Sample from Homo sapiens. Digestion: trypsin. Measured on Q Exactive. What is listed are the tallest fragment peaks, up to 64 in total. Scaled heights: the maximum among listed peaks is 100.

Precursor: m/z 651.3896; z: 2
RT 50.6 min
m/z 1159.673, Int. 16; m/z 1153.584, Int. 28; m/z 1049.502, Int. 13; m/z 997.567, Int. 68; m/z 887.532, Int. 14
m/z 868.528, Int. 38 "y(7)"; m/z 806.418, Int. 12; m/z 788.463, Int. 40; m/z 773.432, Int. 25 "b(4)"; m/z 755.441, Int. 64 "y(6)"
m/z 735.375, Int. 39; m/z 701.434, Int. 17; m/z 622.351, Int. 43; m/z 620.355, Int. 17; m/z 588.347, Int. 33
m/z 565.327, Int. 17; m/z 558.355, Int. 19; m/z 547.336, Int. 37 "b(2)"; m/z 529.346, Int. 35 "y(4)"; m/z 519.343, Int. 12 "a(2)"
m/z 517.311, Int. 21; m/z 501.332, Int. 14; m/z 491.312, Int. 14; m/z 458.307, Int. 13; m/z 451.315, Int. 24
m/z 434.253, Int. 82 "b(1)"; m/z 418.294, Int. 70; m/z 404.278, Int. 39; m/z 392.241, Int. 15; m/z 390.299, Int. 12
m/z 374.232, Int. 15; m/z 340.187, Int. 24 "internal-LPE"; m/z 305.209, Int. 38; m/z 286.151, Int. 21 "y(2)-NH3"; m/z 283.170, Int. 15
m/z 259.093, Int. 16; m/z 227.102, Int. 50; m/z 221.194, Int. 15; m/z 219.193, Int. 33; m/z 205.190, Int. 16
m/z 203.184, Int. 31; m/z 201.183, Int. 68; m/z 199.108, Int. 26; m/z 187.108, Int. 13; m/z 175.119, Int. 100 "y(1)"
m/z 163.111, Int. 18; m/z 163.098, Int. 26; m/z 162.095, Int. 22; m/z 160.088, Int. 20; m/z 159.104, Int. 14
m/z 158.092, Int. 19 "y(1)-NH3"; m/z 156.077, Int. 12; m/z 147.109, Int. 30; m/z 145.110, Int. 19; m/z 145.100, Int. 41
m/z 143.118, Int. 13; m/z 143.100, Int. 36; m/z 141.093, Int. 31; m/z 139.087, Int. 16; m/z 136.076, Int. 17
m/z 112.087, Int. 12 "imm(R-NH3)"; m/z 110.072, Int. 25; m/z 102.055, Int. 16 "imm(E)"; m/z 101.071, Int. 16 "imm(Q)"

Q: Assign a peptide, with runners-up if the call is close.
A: [+304.2054]-ELPELLQR 98%

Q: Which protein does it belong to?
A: Programmed cell death 6-interacting protein (PDCD6IP, Q8WUM4), residues 439 to 446.